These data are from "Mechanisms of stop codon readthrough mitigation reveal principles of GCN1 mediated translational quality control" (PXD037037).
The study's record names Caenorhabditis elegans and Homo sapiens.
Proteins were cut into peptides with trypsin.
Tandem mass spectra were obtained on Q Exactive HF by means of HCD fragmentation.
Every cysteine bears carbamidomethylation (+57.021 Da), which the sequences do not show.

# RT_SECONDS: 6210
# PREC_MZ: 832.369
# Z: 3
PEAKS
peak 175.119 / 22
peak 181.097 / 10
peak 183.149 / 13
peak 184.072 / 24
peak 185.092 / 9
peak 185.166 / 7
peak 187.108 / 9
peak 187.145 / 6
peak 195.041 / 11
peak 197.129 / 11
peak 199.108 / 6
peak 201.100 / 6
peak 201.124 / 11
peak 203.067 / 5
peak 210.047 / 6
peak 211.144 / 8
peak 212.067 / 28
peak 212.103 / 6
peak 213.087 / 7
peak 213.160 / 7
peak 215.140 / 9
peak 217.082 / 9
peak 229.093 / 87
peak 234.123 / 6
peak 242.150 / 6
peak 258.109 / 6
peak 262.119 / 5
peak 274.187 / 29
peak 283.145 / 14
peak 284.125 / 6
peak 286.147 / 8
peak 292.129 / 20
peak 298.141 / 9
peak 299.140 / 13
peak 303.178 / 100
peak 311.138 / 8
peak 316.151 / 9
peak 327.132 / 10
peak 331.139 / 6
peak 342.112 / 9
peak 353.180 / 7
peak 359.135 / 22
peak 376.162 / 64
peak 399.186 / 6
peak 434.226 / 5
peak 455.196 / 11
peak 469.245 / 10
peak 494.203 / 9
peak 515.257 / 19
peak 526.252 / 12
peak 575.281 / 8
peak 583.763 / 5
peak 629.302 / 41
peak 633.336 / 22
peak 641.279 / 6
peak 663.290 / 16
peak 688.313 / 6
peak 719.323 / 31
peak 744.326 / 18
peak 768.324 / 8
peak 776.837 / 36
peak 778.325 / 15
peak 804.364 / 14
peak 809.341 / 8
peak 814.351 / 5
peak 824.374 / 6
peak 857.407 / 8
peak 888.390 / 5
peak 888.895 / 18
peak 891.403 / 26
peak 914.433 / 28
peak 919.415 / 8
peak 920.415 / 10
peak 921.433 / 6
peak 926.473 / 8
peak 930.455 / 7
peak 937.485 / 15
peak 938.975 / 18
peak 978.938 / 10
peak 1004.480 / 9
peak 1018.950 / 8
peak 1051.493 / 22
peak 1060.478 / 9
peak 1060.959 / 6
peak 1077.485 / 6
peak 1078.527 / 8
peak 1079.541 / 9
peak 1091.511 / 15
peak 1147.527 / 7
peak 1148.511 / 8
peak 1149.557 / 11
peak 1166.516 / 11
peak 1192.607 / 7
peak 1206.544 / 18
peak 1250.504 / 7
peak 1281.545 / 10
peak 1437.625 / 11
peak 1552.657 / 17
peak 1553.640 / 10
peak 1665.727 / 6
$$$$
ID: NNFYYQLN(deam)GVDDHGIDNPDQR
Estimated probability: 99%
Calculated mass: 2494.0785 Da | Explained intensity: 57% | Cleavages seen: 15 of 20 | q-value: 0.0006 | Protein match: ABC transporter domain-containing protein (pmp-5, H2L034)
Fragment annotation: 175.119 (y1) | 185.092 (PD-CO internal) | 201.100 (a2) | 212.067 (b2-NH3) | 212.103 (NP internal) | 213.087 (PD internal) | 229.093 (b2) | 234.123 (NF-CO internal) | 242.150 (QL internal) | 262.119 (NF internal) | 283.145 (FY-CO internal) | 286.147 (y2-NH3) | 292.129 (YQ internal) | 299.140 (YY-CO internal) | 303.178 (y2) | 311.138 (FY internal) | 327.132 (YY internal) | 359.135 (b3-NH3) | 376.162 (b3) | 455.196 (YYQ internal) | 515.257 (y4) | 526.252 (y9²⁺) | 583.763 (y10²⁺) | 629.302 (y5) | 641.279 (y11²⁺) | 719.323 (y13²⁺) | 744.326 (y6) | 768.324 (y14-NH3²⁺) | 776.837 (y14²⁺) | 824.374 (y15-H2O²⁺) | 857.407 (y7) | 888.895 (y16-NH3²⁺) | 914.433 (y8) | 978.938 (y17²⁺) | 1051.493 (y9) | 1060.478 (y18²⁺) | 1148.511 (y10-H2O) | 1166.516 (y10) | 1281.545 (y11) | 1437.625 (y13) | 1552.657 (y14)